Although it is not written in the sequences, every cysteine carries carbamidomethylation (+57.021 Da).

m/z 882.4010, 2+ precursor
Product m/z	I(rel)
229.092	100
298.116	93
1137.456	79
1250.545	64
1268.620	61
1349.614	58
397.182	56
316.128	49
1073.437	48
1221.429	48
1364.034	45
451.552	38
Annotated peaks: 1137.46 -> y9 | 1250.55 -> y10 +L | 1349.61 -> y11 +V | 229.09 -> b2 +NN | 316.13 -> b3 +S | 298.12 -> b3-H2O | 397.18 -> b4-H2O
Rank 1: NNSVVLNNTNM[+15.9949]EENR 90%
Elemental formula: C68H114N24O29S | Theoretical neutral mass: 1762.7904 Da | Bond coverage: 5 of 14 | Neutral mass: 1762.787 Da | Residues whose order the peaks leave open: N7-R15

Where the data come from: The study asks how the CCCH zinc finger protein MD3 controls male gametocyte development in Plasmodium falciparum. Proximity labelling (BioID) of MD3 in gametocytes, followed by mass spectrometry of the biotinylated proteins, was used to map its interaction network. Recorded for this sample: organism: Plasmodium falciparum. The digesting enzyme was trypsin. The fragmentation method was HCD.